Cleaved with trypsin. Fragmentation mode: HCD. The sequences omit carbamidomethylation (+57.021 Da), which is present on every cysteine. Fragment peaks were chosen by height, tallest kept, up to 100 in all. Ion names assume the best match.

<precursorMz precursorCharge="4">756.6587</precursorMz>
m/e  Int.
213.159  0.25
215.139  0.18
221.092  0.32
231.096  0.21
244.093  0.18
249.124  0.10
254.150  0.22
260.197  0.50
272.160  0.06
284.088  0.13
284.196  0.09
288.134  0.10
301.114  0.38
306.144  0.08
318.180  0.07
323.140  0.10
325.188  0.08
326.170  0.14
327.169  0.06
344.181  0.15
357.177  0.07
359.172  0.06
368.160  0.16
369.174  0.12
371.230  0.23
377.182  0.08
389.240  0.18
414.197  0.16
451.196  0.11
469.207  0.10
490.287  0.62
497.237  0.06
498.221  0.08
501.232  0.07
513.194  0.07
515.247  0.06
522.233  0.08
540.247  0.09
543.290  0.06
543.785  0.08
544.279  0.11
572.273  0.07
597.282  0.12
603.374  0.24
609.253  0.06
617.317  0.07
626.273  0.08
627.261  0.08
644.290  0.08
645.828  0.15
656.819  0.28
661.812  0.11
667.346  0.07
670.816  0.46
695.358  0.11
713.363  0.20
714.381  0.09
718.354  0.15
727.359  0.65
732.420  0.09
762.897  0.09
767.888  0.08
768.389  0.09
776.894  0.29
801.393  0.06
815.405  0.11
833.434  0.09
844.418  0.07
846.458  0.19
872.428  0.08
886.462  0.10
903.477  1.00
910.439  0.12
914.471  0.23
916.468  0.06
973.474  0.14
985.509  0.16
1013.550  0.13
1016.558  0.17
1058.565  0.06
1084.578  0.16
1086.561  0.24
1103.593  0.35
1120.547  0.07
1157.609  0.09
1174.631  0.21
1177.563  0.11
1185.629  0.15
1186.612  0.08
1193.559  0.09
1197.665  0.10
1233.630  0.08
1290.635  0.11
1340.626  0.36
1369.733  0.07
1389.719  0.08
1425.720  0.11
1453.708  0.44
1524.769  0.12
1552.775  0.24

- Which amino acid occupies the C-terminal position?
  K, that is, lysine.

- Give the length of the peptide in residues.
  Peptide length = 28 residues.

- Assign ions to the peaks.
  y2 +LK = 260.197 | y3 +E = 389.240 | y4 +T = 490.287 | y5 +I = 603.374 | y6 +E = 732.420 | y7 +N = 846.458 | y8 +G = 903.477 | y9 +L = 1016.558 | y10 +S = 1103.593 | y11 +A = 1174.631 | b2 +YG = 221.092 | b3 +F = 368.160 | b4 +T = 469.207 | b5 +A = 540.247 | b8 +VDR = 910.439 | b11 +PEG = 1193.559 | b11 2+ = 597.282 | b12 +F = 1340.626 | b12 2+ = 670.816 | b13 +L = 1453.708 | b13 2+ = 727.359 | b14 +V = 1552.775 | b14 2+ = 776.894 | b15 2+ +L = 833.434 | y3-H2O = 371.230 | y10-NH3 = 1086.561 | y10-H2O 2+ = 543.290 | y10-NH3 2+ = 543.785 | y11-NH3 = 1157.609 | b4-H2O = 451.196 | b5-H2O = 522.233 | b12-H2O 2+ = 661.812 | b13-H2O 2+ = 718.354 | b14-H2O 2+ = 767.888 | a13 = 1425.720 | int LV = 213.159 | int IT = 215.139 | int TE = 231.096 | int NE = 244.093 | int FT = 249.124 | int TAV-H2O = 254.150 | int TAV = 272.160 | int VLA = 284.196 | int GFT-H2O = 288.134 | int GNE = 301.114 | int GFT = 306.144 | int GFL = 318.180 | int EIT-H2O = 326.170 | int EIT = 344.181 | int NEI = 357.177 | int GFTA = 377.182 | int LGNE = 414.197 | int PEGFL = 544.279 | b14-H2O 2+ isotope = 768.389

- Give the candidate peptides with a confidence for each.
  YGFTAVDRPEGFLVLAIASLGNEITELK
Confidence: firm

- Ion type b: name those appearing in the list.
  b2, b3, b4, b5, b8, b11, b12, b13, b14 and b15.

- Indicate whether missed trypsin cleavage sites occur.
  None were missed.

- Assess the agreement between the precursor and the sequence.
  Against the calculated m/z of 756.6577, the error is +1.4 ppm.